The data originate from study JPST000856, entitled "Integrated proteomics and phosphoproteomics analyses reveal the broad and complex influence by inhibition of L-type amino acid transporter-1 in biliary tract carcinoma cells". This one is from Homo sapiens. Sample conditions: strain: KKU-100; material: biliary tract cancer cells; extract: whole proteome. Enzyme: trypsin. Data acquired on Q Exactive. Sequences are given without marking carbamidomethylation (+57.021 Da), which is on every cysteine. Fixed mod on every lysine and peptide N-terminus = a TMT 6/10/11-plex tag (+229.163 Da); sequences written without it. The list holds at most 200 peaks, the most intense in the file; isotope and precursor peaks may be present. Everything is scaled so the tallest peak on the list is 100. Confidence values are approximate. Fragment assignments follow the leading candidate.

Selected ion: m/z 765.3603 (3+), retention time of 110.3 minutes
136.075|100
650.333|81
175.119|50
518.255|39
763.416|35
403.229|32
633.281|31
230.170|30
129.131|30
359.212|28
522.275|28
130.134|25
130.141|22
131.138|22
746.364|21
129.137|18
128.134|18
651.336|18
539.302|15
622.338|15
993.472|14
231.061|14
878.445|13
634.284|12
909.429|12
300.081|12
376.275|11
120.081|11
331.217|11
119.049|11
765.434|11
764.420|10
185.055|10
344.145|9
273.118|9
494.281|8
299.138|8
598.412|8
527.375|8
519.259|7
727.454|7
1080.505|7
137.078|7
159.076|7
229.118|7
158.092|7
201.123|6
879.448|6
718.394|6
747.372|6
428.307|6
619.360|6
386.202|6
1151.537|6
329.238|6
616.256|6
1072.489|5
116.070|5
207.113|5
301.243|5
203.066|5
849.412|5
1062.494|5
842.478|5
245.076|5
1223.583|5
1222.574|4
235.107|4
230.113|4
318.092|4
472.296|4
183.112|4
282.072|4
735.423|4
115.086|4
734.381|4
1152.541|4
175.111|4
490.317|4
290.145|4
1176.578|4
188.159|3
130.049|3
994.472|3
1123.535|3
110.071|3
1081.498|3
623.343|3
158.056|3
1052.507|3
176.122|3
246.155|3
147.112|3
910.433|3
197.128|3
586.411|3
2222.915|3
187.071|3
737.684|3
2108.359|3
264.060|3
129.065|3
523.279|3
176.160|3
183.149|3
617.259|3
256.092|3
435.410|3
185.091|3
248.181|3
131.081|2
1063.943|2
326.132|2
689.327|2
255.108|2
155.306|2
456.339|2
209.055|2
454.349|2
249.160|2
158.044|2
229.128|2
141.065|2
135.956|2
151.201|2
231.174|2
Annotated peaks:
ion	m/z
y1	175.12
y2	290.15
y3	403.23
y4	518.26
y5	633.28
y6	746.36
y7	909.43
y8	1072.49
b1	359.21
b2	522.28
b3	650.33
b4	763.42
b5	878.45
b6	993.47
b7	1080.51
b8	1151.54
b9	1222.57
y1-NH3	158.09
y2-NH3	273.12
y3-NH3	386.20
y5-NH3	616.26
b7-H2O	1062.49
a1	331.22
a2	494.28
a3	622.34
a4	735.42
a7	1052.51
int. SA-CO	131.08
int. SA-H2O	141.07
int. SA	159.08
int. DS-H2O	185.06
int. LN[+0.9840]-CO	201.12
int. DS	203.07
int. AY-CO	207.11
int. LN[+0.9840]	229.12
int. SAA	230.11
int. N[+0.9840]D	231.06
int. AY	235.11
int. N[+0.9840]DS-H2O	300.08
int. N[+0.9840]DS	318.09
int. LN[+0.9840]D	344.15
Y immonium	136.08
cleaved tag	230.17
reporter	128.13
reporter	129.13
reporter	129.14
reporter	130.13
reporter	130.14
reporter	131.14
Y immonium iso1	137.08
y1 iso1	176.12
cleaved tag iso1	231.17
y4 iso1	519.26
b2 iso1	523.28
y5-NH3 iso1	617.26
a3 iso1	623.34
y5 iso1	634.28
b3 iso1	651.34
y6 iso1	747.37
b4 iso1	764.42
b5 iso1	879.45
y7 iso1	910.43
b6 iso1	994.47
b7 iso1	1081.50
b8 iso1	1152.54
b9 iso1	1223.58
Proposed sequence: EYQLN[+0.9840]DSAAYYLN[+0.9840]DLDR
ID confidence: very strong
Modifications: deamidation on N5 and deamidation on N13
Chemical formula: C98[13C]4H149N22[15N]O37
Intensity explained: 78%
Bonds covered: 16 of 16
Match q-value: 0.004
Measured neutral mass: 2293.059 Da